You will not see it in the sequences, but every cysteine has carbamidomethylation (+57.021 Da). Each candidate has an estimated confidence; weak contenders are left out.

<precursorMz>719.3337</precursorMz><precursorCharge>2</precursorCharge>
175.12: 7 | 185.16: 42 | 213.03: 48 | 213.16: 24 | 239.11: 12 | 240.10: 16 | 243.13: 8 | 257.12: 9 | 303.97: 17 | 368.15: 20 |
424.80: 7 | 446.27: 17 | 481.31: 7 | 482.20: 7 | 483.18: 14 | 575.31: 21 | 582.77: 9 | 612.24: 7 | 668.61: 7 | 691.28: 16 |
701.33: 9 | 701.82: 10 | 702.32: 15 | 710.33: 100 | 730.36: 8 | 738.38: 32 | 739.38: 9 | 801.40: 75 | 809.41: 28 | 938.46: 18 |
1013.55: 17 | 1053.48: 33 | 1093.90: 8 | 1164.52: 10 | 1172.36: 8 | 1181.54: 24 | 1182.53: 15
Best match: QQQDEAYEASLR
Posterior probability: 99%
Formula: C59H92N18O24; Matched intensity: 51%; Cleavages seen: 8 of 11; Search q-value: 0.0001; From protein: FAS-associated factor 2 (faf2, B3DID0); Residues: 291-302; Observed mass: 1436.653 Da
Ion assignments:
175.12 y(1)
239.11 b(2)-H2O
240.10 b(2)-NH3
257.12 b(2)
368.15 b(3)-NH3
446.27 y(4)
482.20 b(4)-H2O
483.18 b(4)-NH3
575.31 y(5)
582.77 y(10)-NH3++
710.33 prec-H2O++
738.38 y(6)
809.41 y(7)
938.46 y(8)
1053.48 y(9)
1164.52 y(10)-NH3
1181.54 y(10)

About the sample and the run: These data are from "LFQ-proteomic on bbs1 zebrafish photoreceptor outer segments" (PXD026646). Sample species: Danio rerio. Conditions of this sample: material: photoreceptor outer segments (retina); genotype: bbs1 knockout; time: adult, 5 months; extract: sucrose gradient enriched outer segments. For digestion, trypsin was used. Peptides were fragmented with HCD and the spectra were recorded on Q Exactive HF.